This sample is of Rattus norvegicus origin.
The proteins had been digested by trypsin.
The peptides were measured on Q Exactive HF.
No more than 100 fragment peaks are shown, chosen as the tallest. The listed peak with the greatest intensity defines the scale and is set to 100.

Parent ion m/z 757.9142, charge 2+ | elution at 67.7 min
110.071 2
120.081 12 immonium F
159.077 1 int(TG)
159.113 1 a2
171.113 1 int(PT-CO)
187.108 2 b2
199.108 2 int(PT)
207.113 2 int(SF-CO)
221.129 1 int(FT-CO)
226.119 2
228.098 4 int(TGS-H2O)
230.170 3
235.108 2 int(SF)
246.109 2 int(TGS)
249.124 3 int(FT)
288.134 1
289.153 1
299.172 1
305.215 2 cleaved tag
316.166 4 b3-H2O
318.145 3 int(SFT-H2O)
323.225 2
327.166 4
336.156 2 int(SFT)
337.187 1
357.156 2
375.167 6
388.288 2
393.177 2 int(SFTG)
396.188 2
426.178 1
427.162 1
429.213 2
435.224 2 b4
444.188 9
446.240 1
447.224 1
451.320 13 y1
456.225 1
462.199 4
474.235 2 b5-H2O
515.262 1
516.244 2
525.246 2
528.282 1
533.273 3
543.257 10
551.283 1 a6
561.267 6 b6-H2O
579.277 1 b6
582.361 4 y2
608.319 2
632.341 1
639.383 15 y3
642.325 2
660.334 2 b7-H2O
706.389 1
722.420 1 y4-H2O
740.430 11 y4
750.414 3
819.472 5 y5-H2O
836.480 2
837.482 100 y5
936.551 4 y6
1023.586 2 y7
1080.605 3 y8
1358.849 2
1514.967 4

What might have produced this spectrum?
VSFTGSVPTGMK(+304.21)
Probability correct: 99%

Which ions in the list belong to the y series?
y1, y2, y3, y4, y5, y6, y7 and y8.

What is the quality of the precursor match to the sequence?
Calc. m/z 757.9140, error +0.2 ppm.